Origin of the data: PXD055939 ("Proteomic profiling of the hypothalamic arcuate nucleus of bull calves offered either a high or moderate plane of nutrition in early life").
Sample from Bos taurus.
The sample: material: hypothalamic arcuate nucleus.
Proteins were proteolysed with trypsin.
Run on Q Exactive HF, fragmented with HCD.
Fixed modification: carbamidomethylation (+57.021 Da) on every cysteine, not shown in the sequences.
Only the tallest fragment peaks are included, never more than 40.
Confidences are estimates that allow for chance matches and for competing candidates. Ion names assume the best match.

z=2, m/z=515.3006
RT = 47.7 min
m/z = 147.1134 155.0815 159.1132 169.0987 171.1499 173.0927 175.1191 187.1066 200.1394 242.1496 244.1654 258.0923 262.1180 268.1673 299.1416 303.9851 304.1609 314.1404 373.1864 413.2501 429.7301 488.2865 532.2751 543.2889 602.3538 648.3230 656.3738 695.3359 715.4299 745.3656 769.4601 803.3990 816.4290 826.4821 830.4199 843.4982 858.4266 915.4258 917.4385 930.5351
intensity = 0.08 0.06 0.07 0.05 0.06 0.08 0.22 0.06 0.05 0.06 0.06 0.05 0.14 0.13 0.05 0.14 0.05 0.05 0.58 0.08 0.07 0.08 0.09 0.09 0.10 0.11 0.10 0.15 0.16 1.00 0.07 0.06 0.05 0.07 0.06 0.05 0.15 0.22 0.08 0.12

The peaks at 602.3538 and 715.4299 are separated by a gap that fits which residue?
Spacing 113.0761 -> leucine or isoleucine (L/I), residue mass 113.0841.

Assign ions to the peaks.
147.1134 y1, 244.1654 y4^2, 602.3538 y5, 715.4299 y6, 843.4982 y7, 930.5351 y8, 187.1066 b2, 656.3738 b6, 826.4821 y7-17, 413.2501 y7-18^2, 169.0987 b2-18, 159.1132 a2

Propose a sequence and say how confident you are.
* VSQLDIQVK [firm]

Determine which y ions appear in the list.
y1, y4, y5, y6, y7 and y8.

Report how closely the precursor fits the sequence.
The m/z should be 515.3006 in theory, so the error is 0.0 ppm.